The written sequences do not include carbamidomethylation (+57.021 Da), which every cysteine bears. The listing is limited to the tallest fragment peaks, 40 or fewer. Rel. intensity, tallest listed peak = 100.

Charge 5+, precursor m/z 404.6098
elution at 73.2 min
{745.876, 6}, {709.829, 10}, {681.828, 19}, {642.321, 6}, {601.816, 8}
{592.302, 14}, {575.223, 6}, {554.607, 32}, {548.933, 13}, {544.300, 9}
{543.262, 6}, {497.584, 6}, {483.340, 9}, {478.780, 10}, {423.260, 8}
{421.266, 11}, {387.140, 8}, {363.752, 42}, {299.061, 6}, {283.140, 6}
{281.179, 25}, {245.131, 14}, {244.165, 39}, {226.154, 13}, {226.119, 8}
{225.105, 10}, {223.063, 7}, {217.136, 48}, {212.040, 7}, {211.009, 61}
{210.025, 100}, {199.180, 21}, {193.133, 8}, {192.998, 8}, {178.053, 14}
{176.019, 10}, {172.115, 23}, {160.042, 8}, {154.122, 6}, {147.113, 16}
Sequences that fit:
1) MLLGNKCDMDDKRVVPK	confident
Modified residues: only the fixed ones
Precursor error: +0.7 ppm
Explained intensity: 47%
Bonds covered: 11 of 16
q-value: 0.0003
Order taken from the database: M1-L2, G4-N5, K12-V15
Ions assigned:
147.113  y1
217.136  a2
226.154  y2-H2O
244.165  y2
245.131  b2
281.179  y7+++
363.752  y6++
421.266  y7++
478.780  y8++
483.340  KRVV internal
497.584  y12+++
544.300  y9++
554.607  y14+++
592.302  y15+++
601.816  y10++
681.828  y11++
745.876  y12++

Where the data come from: The study's record names Homo sapiens and Mus musculus. Proteins were subjected to digestion with trypsin. Measurements were performed with Q Exactive as the instrument.